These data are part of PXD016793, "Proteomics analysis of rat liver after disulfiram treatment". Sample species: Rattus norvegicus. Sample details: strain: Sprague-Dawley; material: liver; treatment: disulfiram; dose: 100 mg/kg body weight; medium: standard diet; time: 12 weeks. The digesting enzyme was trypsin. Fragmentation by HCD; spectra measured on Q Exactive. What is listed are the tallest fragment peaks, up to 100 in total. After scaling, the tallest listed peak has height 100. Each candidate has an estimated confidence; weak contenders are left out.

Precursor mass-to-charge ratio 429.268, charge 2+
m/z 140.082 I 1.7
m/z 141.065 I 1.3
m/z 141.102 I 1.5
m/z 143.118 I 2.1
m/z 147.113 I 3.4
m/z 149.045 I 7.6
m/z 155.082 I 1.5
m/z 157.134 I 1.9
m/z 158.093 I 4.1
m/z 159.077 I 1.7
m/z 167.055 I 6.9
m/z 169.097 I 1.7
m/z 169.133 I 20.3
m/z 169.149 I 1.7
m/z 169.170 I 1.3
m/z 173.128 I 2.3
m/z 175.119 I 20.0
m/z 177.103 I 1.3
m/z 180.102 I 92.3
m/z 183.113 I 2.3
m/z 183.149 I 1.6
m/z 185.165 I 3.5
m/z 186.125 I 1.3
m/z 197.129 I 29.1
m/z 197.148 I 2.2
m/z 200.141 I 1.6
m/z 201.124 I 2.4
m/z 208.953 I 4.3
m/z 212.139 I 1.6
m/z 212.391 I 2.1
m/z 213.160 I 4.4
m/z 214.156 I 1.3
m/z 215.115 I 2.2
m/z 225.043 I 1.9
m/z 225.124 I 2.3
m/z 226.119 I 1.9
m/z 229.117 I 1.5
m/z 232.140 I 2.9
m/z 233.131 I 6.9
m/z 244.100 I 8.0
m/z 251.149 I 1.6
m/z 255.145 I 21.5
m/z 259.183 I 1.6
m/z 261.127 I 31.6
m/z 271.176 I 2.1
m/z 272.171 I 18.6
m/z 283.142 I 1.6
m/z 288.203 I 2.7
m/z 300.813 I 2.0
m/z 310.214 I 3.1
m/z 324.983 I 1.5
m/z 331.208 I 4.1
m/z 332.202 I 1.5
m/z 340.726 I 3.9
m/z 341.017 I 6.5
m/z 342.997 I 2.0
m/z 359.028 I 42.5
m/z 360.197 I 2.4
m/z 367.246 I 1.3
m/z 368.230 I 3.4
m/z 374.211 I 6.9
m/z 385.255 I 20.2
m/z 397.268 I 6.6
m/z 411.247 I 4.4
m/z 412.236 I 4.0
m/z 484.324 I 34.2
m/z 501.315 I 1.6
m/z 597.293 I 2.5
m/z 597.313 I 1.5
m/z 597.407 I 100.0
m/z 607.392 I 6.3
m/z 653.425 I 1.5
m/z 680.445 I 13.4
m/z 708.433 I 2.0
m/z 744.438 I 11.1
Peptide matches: {"LM(+15.99)LVLPR": 0.99}
Modifications: oxidation on M2; Elemental formula: C39H72N10O9S; Monoisotopic mass: 856.5204 Da; Cleavages seen: 6 of 6; Observed mass: 856.521 Da; Residues whose order the peaks leave open: none
Fragment ions: 597.407 -> y5; 484.324 -> y4; 261.127 -> b2; 197.129 -> b2-CH4SO; 255.145 -> y2-NH3; 385.255 -> y3; 175.119 -> y1; 272.171 -> y2; 680.445 -> y6-CH4SO; 744.438 -> y6; 233.131 -> a2; 374.211 -> b3; 397.268 -> parent-CH4SO 2+; 213.160 -> int. LV; 158.093 -> y1-NH3; 185.165 -> int. LV-CO; 368.230 -> y3-NH3; 310.214 -> b3-CH4SO; 360.197 -> int. M(+15.99)LV; 367.246 -> y3-H2O